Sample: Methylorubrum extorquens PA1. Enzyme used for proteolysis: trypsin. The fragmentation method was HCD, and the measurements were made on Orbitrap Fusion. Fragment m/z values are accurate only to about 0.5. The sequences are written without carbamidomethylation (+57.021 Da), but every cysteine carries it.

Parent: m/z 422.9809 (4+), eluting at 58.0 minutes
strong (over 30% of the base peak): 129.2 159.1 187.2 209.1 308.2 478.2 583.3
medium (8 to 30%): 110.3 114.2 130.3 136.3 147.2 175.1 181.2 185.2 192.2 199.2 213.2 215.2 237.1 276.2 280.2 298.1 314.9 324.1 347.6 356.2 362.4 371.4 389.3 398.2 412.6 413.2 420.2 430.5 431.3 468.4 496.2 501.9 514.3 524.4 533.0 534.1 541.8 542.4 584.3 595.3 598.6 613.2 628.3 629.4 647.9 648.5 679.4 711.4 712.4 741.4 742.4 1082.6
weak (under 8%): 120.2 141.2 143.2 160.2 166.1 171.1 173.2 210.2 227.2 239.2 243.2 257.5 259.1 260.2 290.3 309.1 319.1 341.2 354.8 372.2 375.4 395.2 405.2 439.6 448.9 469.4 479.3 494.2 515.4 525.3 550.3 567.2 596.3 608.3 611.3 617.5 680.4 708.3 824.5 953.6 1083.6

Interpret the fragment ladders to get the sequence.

The precursor at m/z 422.9809 with charge 4+ has a neutral mass of 1687.894 Da.

y series, C-terminal residue first, counted from water plus a proton (19.018):
y1 147.2: +128.2 = K/Q
y2 260.2: +113.0 = L/I
y3 420.2: +160.0 = C(+57.02)
y4 583.3: +163.1 = Y
y5 711.4: +128.1 = K/Q
y6 824.5: +113.1 = L/I
y7 953.6: +129.1 = E
y8 1082.6: +129.0 = E
Last y ion to MH+: 606.3 = a gap of unknown composition

For the b series, read from the N-terminus and start from a proton (1.007):
b? 187.2: +186.2 = a gap (could be W, or A + D, or E + G, or S + V, in either order)
b? 395.2: +208.0 = a gap (could be A + H, in either order)
b? 494.2: +99.0 = V

Joining the ladders at b 494.2 and y 1082.6: 113.1 = L/I

Reading, N- to C-terminus: {186.2}{208.0}VLEEL(K/Q)YCL(K/Q) (unresolved stretches are given as masses). Mass does not tell L from I, so L stands for either.

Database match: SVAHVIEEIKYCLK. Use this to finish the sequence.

SV accounts for the 186.2 gap (calc. 186.100).
AH accounts for the 208.0 gap (calc. 208.096).
Its calculated mass is 1687.897 Da, and the precursor gives 1687.894.

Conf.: high
Fragment ions: a2 at 159.1; y1-H2O at 129.2; y11(3+) at 478.2; y4 at 583.3; b2 at 187.2; y12(3+) at 501.9; y5 at 711.4; imm(H) at 110.3; y9(2+) at 598.6; y4 iso1 at 584.3; y1 at 147.2; y10(2+) at 647.9; y3 at 420.2; imm(Y) at 136.3; y5 iso1 at 712.4; y8 at 1082.6; y8(2+) at 541.8; y6 at 824.5; y2 at 260.2; y2-NH3 at 243.2; b5 at 494.2; b4 at 395.2; y8 iso1 at 1083.6; y7 at 953.6